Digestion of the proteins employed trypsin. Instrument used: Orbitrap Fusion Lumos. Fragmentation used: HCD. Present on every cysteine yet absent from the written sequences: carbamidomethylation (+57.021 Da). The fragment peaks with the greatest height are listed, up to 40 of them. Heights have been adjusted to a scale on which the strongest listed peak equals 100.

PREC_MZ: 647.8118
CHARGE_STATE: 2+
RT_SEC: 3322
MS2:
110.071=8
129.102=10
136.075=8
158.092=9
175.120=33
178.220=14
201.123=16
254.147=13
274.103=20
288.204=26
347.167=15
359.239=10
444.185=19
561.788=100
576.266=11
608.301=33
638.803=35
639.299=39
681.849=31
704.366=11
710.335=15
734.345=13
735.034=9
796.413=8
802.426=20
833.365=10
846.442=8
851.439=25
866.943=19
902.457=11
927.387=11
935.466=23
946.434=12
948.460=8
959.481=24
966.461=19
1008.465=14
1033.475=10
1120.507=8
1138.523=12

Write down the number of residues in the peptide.
11 residues long.

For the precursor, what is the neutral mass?
(m/z − 1.00728) × 2 = 1293.609 Da.

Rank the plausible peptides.
GDRDFNQLSSR
P(correct): 0.99

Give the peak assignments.
175.120	y1
704.366	y6
851.439	y7
966.461	y8
561.788	y9++
444.185	b4
946.434	b8
1033.475	b9
1120.507	b10
158.092	y1-NH3
948.460	y8-H2O
638.803	p-H2O++
639.299	p-NH3++
201.123	int(LS)

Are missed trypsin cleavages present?
The sequence shows 1: after R3.

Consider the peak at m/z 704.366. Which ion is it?
Peak at m/z 704.366, assigned y6: the last 6 residues (NQLSSR), charge 1+.

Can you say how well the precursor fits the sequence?
Theory gives m/z 647.8104; the error is then +2.2 ppm.

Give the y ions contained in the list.
y1, y6, y7, y8 and y9.